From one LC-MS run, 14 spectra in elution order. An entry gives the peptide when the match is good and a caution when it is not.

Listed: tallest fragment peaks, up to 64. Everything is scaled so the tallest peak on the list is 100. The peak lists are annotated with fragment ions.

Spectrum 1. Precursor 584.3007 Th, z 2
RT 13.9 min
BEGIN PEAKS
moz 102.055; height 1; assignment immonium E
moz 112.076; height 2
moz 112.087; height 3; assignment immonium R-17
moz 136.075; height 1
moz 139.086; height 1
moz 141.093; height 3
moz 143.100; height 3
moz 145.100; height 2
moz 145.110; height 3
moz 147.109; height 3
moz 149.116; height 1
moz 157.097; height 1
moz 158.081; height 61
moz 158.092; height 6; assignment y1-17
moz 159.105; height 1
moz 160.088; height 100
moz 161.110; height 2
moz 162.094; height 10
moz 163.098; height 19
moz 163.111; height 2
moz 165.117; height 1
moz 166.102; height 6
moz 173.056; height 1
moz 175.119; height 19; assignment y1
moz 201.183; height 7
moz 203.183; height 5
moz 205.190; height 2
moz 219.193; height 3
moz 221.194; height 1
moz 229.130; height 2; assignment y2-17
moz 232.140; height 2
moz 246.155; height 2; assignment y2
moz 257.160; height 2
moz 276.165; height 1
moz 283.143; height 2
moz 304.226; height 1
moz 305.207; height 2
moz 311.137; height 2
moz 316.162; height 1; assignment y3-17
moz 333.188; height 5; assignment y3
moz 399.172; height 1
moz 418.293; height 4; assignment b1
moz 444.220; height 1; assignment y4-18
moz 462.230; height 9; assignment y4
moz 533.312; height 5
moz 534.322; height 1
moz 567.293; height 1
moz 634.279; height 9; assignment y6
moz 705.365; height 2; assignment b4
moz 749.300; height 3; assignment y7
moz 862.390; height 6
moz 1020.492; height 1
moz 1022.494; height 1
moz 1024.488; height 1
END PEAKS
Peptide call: [iTRAQ8plex]-IDGDESAR at M+1
Certainty: near certain, 99%
Close rivals: n/a
Monoisotopic mass: 1165.5882 Da; Protein's organism: Microcystis aeruginosa; Observed mass: 1166.587 Da (M+1 peak)

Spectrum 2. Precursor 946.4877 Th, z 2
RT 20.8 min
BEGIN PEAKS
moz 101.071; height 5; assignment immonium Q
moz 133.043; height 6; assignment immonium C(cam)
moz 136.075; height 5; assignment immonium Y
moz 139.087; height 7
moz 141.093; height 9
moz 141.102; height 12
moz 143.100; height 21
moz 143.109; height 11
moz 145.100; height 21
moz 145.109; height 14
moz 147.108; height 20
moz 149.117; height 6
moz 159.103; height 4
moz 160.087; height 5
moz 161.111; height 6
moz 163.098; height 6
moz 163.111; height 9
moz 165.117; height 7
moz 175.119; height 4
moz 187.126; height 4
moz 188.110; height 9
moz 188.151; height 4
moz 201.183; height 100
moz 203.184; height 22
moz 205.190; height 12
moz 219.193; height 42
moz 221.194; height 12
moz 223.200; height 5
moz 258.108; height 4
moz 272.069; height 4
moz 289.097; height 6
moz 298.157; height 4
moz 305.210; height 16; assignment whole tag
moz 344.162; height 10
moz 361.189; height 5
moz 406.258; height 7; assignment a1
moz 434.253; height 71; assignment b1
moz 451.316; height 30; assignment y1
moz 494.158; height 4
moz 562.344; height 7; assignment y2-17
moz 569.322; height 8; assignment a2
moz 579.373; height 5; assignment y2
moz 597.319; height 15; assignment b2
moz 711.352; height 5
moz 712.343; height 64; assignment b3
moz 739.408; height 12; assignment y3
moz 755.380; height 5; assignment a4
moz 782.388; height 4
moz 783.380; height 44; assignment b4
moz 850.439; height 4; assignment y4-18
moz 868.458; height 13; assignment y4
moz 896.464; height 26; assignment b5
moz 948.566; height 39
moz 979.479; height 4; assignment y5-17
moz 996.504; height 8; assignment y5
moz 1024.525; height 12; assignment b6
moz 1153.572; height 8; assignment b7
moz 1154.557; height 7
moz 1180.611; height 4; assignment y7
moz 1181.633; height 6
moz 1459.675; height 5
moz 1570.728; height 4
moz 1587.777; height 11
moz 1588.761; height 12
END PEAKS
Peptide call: [iTRAQ8plex]-EYN[Deamidated]AIQEC[Carbamidomethyl]QK[iTRAQ8plex]
Certainty: near certain, 99%
Close rivals: n/a
Monoisotopic mass: 1890.9607 Da; Error: +0.1 ppm; Protein's organism: Microcystis aeruginosa; Observed mass: 1890.961 Da

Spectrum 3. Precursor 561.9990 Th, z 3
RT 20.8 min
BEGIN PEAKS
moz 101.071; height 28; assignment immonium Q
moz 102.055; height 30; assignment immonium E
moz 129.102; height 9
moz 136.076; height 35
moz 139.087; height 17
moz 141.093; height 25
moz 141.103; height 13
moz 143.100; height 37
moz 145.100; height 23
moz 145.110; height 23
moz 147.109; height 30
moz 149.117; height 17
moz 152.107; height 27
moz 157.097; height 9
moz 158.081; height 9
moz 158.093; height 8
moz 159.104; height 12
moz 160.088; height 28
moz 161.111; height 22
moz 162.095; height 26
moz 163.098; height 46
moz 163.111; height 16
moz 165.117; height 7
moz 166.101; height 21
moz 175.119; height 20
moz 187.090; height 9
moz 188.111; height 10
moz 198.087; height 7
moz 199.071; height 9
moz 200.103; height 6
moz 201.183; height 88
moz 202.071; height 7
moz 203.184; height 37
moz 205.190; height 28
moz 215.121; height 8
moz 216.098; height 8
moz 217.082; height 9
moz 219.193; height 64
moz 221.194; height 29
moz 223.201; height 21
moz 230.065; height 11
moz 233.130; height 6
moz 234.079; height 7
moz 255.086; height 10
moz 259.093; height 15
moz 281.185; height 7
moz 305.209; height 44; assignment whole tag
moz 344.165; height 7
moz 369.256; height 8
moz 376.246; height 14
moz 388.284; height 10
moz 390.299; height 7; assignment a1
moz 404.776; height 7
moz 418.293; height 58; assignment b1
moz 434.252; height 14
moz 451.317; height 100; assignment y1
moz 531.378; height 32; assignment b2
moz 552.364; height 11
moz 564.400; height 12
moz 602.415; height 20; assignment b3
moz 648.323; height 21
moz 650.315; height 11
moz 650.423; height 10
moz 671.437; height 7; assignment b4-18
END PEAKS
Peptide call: [iTRAQ8plex]-IIASQSEAQK[iTRAQ8plex] at M+1
Certainty: very likely, 95%
Close rivals: n/a
Monoisotopic mass: 1681.9824 Da; Protein's organism: Microcystis aeruginosa; Observed mass: 1682.975 Da (M+1 peak)

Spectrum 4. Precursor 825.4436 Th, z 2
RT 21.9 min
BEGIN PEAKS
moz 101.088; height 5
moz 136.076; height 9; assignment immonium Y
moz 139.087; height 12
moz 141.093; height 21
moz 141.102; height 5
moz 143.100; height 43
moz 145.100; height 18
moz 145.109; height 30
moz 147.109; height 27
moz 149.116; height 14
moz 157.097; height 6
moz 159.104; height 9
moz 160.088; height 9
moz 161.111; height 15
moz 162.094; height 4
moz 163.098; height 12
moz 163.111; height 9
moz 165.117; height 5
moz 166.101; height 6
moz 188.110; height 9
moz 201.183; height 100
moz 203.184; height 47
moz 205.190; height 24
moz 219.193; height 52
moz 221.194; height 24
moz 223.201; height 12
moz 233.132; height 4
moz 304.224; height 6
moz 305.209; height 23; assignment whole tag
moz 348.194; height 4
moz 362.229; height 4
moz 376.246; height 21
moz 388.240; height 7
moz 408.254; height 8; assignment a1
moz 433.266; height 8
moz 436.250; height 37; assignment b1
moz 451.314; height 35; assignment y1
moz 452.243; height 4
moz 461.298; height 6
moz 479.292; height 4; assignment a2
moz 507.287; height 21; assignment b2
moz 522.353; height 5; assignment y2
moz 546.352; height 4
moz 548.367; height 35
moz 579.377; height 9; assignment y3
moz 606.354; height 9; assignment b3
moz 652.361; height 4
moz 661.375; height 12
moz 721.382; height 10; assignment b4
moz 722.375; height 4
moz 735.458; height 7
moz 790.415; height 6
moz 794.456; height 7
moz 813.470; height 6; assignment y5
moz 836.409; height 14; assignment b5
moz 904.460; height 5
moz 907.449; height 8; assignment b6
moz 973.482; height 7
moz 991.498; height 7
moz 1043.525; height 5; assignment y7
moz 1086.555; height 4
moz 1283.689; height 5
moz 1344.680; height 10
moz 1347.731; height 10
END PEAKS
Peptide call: [iTRAQ8plex]-MAVDDAYGAK[iTRAQ8plex] at M+1
Certainty: near certain, 99%
Close rivals: n/a
Monoisotopic mass: 1647.8752 Da; Protein's organism: Microcystis aeruginosa; Observed mass: 1648.873 Da (M+1 peak)

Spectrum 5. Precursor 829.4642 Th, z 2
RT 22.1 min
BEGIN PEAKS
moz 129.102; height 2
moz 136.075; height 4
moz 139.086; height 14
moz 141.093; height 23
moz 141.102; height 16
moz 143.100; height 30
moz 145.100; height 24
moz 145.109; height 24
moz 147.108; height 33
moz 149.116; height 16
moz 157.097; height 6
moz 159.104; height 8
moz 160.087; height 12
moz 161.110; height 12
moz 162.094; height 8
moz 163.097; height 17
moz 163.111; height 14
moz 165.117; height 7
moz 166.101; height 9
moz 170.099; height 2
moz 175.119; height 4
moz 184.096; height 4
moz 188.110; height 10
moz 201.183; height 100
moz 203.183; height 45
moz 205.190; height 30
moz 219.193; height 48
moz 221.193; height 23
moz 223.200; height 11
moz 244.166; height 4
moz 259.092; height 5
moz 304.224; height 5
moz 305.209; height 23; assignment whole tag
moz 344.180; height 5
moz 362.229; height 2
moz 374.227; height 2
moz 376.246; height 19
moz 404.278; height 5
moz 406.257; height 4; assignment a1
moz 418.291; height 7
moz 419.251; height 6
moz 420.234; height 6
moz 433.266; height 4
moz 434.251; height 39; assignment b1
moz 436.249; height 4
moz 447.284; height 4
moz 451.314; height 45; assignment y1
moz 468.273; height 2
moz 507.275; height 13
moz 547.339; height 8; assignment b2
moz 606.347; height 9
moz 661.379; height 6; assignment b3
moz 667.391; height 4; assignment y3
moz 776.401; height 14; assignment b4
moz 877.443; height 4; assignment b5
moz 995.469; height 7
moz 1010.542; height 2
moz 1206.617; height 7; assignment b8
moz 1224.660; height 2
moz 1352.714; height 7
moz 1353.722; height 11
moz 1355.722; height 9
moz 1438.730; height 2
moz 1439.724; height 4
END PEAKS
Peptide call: [iTRAQ8plex]-EINDTLTDK[iTRAQ8plex] at M+1
Certainty: near certain, 99%
Close rivals: n/a
Monoisotopic mass: 1655.9191 Da; Protein's organism: Microcystis aeruginosa; Observed mass: 1656.914 Da (M+1 peak)

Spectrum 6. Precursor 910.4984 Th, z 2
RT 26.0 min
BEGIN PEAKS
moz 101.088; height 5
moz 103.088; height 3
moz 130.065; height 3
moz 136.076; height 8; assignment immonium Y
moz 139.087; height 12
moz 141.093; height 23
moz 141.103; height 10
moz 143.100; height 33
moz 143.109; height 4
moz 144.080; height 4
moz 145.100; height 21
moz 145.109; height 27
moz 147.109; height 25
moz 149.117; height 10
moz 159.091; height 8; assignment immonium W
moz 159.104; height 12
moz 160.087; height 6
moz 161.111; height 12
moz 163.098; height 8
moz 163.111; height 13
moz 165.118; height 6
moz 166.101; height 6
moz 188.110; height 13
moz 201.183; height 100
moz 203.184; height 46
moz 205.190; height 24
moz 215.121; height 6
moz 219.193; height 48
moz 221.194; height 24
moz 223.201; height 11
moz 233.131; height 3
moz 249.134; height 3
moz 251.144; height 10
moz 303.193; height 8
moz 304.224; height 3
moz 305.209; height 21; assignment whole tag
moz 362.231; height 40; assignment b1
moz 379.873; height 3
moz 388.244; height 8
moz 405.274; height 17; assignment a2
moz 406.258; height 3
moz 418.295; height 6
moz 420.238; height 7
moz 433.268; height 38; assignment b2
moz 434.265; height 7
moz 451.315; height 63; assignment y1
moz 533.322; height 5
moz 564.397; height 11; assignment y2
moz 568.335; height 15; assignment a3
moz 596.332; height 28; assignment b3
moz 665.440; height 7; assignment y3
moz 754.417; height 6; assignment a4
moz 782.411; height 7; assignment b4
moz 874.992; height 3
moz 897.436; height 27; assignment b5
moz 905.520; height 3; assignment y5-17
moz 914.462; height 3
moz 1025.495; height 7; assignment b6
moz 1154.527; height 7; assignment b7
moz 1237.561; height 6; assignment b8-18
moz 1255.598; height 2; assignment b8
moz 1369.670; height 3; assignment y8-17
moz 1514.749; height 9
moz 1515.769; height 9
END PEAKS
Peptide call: [iTRAQ8plex]-GAYWDQETIK[iTRAQ8plex] at M+1
Certainty: near certain, 99%
Close rivals: n/a
Monoisotopic mass: 1817.9773 Da; Protein's organism: Microcystis aeruginosa; Observed mass: 1818.982 Da (M+1 peak)

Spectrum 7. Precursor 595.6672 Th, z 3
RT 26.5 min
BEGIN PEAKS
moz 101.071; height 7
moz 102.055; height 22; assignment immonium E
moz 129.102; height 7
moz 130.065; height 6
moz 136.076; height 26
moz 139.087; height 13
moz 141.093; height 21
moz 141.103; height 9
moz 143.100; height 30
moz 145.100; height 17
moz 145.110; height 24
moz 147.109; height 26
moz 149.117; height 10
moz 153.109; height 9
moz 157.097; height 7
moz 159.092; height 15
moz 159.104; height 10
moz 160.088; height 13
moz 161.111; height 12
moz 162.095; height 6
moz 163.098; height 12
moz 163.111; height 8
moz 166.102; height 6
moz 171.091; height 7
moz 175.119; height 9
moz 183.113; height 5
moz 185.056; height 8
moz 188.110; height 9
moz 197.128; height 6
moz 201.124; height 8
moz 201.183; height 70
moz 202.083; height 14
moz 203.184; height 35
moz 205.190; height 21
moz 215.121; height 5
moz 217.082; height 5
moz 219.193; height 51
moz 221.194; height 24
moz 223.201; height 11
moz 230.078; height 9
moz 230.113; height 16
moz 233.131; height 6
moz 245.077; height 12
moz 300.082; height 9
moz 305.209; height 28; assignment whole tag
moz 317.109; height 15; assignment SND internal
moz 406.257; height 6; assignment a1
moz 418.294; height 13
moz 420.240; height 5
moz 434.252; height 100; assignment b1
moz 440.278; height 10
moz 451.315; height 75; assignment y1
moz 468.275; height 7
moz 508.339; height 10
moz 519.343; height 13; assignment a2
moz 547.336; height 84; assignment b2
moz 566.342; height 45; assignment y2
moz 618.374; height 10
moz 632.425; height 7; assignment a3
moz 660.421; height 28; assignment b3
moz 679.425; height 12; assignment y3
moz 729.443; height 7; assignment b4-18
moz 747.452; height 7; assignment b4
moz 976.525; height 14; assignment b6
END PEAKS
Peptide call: [iTRAQ8plex]-ELLSNDELDK[iTRAQ8plex] at M+1
Certainty: near certain, 99%
Close rivals: n/a
Monoisotopic mass: 1782.9825 Da; Protein's organism: Microcystis aeruginosa; Observed mass: 1783.980 Da (M+1 peak)

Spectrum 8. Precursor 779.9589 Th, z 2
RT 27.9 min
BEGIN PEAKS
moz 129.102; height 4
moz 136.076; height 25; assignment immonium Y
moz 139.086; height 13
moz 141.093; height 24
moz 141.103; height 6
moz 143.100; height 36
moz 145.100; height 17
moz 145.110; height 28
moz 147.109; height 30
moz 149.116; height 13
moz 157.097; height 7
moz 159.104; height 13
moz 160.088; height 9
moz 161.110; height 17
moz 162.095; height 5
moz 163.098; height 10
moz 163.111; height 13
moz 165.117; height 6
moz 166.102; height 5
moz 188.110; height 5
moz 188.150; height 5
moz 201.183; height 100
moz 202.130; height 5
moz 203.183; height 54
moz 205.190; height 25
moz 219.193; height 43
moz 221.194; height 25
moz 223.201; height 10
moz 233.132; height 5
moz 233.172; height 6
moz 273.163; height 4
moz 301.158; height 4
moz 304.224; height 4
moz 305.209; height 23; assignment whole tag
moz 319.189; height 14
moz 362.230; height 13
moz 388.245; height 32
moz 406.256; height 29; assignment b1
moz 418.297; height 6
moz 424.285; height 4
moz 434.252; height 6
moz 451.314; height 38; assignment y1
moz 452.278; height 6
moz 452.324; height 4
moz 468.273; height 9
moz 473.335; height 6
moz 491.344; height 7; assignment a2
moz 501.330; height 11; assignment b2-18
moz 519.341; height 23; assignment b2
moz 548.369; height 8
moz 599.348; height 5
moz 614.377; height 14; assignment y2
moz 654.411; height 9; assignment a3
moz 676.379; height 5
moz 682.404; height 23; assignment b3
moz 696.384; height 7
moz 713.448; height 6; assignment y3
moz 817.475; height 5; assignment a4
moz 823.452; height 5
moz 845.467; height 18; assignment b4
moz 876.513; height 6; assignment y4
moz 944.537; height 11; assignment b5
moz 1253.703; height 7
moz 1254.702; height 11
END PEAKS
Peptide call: [iTRAQ8plex]-TLYYVYK[iTRAQ8plex] at M+1
Certainty: near certain, 99%
Close rivals: n/a
Monoisotopic mass: 1556.9064 Da; Protein's organism: Microcystis aeruginosa; Observed mass: 1557.903 Da (M+1 peak)

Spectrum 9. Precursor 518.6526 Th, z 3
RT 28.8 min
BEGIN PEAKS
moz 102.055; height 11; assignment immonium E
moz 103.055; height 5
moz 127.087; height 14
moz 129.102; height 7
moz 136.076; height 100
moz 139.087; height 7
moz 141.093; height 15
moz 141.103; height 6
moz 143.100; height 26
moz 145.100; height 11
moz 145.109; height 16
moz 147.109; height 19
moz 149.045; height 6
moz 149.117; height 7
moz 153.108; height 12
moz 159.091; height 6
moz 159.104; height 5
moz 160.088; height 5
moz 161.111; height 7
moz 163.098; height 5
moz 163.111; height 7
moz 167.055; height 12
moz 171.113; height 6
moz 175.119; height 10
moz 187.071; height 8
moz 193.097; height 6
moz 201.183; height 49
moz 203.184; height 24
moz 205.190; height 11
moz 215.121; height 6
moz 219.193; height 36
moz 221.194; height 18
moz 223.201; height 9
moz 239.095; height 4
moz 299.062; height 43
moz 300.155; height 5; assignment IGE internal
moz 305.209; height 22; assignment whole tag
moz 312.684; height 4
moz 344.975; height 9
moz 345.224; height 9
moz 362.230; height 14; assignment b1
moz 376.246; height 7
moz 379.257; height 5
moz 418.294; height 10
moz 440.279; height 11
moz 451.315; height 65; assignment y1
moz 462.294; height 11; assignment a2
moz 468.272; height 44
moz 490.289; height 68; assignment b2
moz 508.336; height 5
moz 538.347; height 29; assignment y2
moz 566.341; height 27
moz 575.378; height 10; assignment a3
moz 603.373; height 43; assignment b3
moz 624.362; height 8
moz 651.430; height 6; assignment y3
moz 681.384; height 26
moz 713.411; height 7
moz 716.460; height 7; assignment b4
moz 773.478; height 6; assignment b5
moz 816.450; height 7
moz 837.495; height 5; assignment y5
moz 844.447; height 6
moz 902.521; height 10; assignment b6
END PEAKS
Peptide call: [iTRAQ8plex]-GQIIGELSK[iTRAQ8plex] at M+1
Certainty: near certain, 99%
Close rivals: n/a
Monoisotopic mass: 1551.9446 Da; Protein's organism: Microcystis aeruginosa; Observed mass: 1552.936 Da (M+1 peak)

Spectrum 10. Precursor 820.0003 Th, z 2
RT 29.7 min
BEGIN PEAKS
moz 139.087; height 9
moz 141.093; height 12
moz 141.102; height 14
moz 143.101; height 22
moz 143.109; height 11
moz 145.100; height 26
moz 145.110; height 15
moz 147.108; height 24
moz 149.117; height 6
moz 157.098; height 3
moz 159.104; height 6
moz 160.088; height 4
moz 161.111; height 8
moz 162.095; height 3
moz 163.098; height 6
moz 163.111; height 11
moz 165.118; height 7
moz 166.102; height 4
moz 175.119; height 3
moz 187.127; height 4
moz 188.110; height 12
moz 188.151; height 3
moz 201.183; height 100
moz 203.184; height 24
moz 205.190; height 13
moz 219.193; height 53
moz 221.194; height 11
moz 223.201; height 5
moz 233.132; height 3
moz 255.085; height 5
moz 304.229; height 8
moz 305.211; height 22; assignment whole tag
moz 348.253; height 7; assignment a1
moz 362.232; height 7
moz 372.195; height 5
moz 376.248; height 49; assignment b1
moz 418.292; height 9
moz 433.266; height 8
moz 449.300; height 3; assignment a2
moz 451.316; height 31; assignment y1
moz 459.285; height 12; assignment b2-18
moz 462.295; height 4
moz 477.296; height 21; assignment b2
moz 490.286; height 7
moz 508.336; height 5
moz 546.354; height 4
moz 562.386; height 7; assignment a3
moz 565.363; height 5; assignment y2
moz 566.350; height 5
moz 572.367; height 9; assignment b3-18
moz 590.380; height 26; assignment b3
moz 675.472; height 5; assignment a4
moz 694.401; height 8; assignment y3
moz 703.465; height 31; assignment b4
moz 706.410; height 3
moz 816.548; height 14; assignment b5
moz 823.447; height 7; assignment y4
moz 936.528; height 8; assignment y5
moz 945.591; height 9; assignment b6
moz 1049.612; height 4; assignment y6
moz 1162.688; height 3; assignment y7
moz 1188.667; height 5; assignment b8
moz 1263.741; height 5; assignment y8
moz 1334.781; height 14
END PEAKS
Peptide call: [iTRAQ8plex]-ATLLLEQ[Deamidated]NK[iTRAQ8plex]
Certainty: likely, 65%
Close rivals: [iTRAQ8plex]-ATLLLEQN[Deamidated]K[iTRAQ8plex] (long shot, 35%)
The site of the modification is ambiguous.
Protein's organism: Microcystis aeruginosa; Observed mass: 1637.986 Da

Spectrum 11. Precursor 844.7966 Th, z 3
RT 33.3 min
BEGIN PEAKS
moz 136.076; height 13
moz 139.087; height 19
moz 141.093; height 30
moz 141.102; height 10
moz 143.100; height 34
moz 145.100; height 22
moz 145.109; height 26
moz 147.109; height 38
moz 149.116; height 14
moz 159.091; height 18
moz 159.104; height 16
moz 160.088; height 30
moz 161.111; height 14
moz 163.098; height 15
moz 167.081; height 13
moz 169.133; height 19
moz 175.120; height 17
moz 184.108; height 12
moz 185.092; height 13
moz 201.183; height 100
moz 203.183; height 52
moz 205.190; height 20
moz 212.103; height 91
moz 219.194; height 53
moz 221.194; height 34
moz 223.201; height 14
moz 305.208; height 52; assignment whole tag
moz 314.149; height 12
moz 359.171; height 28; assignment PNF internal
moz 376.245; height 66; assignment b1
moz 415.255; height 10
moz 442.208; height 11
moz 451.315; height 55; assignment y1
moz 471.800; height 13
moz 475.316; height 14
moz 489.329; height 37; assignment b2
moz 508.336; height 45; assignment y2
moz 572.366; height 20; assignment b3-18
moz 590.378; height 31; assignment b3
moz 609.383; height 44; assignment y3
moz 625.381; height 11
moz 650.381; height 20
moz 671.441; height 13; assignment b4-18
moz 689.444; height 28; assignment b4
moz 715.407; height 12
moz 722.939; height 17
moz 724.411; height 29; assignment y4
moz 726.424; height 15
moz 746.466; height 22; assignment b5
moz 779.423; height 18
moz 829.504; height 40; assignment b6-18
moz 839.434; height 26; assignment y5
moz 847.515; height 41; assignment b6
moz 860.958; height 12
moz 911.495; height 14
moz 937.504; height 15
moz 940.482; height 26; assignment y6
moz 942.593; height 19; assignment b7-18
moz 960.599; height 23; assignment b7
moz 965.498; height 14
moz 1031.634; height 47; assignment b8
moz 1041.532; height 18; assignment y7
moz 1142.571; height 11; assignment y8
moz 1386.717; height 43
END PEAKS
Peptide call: [iTRAQ8plex]-ALTVGTIAPNFTTTDDTGK[iTRAQ8plex] at M+1
Certainty: very likely, 95%
Close rivals: n/a
Monoisotopic mass: 2530.3740 Da; Protein's organism: Microcystis aeruginosa; Observed mass: 2531.368 Da (M+1 peak)

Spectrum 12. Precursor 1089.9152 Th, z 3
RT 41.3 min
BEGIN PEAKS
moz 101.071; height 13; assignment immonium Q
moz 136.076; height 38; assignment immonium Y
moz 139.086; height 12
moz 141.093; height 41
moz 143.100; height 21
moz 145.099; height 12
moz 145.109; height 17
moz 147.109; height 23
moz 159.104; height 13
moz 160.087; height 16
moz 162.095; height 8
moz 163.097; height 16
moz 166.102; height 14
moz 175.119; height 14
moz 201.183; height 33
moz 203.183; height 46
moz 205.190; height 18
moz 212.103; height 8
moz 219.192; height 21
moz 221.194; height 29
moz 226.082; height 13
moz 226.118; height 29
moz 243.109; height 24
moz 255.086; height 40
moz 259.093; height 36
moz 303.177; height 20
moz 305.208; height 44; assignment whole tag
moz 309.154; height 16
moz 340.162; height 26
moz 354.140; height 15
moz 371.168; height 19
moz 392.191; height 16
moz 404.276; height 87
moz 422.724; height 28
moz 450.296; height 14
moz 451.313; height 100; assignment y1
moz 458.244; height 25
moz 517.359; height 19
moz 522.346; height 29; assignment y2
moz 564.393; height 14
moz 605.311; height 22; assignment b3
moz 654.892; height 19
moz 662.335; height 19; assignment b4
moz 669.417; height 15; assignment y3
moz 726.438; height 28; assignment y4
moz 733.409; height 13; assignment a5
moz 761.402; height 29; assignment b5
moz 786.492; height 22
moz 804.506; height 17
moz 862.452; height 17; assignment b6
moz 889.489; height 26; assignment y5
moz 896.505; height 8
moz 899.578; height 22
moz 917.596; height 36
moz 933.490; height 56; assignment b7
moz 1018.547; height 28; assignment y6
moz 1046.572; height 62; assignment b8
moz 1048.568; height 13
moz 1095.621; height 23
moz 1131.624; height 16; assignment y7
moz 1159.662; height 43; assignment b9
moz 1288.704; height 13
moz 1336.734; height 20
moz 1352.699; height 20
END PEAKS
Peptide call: [iTRAQ8plex]-GNEGVTALIQQNQGSIGYIEYGFAK[iTRAQ8plex] at M+2
Certainty: likely, 80%
Close rivals: [iTRAQ8plex]-GNEGVTALIQ[Deamidated]QNQGSIGYIEYGFAK[iTRAQ8plex] at M+1 (long shot, 10%); [iTRAQ8plex]-GNEGVTALIQQN[Deamidated]QGSIGYIEYGFAK[iTRAQ8plex] at M+1 (long shot, 5%)
A deamidated peptide is hard to tell from a heavier isotope of the unmodified one.
Protein's organism: Microcystis aeruginosa; Observed mass: 3266.724 Da (M+2 peak)

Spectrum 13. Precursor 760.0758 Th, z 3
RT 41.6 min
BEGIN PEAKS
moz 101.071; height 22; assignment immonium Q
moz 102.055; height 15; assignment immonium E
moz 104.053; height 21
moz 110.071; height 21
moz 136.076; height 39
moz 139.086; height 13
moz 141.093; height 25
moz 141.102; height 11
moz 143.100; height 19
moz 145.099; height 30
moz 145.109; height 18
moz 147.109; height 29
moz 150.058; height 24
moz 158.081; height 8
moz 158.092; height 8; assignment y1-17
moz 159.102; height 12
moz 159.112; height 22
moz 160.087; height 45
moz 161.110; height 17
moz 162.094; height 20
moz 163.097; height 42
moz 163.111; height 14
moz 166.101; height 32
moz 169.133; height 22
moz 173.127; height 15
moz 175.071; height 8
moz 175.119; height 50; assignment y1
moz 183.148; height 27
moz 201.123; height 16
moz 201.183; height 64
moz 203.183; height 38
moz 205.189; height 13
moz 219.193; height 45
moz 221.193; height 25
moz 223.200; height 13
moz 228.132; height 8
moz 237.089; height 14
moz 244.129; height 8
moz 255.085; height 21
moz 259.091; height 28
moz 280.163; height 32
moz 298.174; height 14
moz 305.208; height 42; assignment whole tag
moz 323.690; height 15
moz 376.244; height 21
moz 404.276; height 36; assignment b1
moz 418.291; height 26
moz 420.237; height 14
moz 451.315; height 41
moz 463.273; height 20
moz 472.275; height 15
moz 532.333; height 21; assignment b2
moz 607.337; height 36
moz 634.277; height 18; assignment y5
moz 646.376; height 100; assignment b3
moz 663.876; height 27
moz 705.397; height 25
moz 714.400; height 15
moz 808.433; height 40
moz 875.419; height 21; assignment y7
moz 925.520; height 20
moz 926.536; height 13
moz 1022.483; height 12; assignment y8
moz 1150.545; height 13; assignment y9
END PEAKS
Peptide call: [iTRAQ8plex]-VQNPISLAQFLQSQEDR at M+1
Certainty: near certain, 99%
Close rivals: n/a
Monoisotopic mass: 2276.2068 Da; Protein's organism: Microcystis aeruginosa; Observed mass: 2277.206 Da (M+1 peak)

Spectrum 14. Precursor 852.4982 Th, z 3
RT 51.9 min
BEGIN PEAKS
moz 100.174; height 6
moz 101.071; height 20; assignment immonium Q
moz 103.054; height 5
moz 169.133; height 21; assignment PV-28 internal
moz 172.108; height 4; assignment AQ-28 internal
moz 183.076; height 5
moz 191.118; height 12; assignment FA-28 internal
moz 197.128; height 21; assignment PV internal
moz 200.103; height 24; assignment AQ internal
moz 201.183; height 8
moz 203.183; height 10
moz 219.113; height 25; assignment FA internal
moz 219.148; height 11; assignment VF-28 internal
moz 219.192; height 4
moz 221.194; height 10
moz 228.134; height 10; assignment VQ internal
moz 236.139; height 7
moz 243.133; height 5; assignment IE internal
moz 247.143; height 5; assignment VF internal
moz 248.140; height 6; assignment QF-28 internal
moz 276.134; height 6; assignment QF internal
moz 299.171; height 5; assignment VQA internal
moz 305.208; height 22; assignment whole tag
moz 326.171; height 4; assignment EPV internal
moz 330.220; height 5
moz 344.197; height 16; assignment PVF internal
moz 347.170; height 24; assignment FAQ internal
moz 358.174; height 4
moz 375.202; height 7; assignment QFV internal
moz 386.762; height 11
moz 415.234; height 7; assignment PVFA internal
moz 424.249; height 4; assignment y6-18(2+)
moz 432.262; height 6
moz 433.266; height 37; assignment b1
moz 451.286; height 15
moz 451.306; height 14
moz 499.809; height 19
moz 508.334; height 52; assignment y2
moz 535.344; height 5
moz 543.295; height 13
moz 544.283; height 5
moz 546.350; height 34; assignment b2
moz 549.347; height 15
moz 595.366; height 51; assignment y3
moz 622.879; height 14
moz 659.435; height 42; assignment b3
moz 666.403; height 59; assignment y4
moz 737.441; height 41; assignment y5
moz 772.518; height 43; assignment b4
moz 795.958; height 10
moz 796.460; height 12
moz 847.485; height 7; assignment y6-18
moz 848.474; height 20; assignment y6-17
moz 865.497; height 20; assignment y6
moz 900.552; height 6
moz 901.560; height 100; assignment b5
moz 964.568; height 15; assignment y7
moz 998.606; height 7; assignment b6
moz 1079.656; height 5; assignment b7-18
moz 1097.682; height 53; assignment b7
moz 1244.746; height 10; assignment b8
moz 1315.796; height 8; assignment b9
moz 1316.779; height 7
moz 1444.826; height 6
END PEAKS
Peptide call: [iTRAQ8plex]-QILIEPVFAQFVQAASGK[iTRAQ8plex] at M+1
Certainty: very likely, 95%
Close rivals: n/a
Monoisotopic mass: 2553.4780 Da; Protein's organism: Microcystis aeruginosa; Observed mass: 2554.473 Da (M+1 peak)

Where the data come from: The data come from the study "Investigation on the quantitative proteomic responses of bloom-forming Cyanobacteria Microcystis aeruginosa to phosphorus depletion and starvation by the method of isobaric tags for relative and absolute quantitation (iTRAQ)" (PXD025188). Sample organism: Microcystis aeruginosa. Cells ground in liquid nitrogen, TCA/acetone precipitation, SDT lysis, FASP trypsin digestion, 8-plex iTRAQ labelling, pooled, SCX fractionation into 15 fractions, C18 nanoLC-MS/MS (60 min) on Q Exactive, positive mode, top-10 HCD. Experimental condition: strain: FACHB-905; material: cells; medium: BG-11 with varied phosphorus; time: 7 days; mixed conditions: phosphorus 5.4 mg/L (2 replicates), 0.054 mg/L (3 replicates), 0 mg/L (3 replicates); fraction: SCX fraction 7. The digest was prepared with trypsin. Instrument used: Q Exactive HF. Fragmentation used: HCD.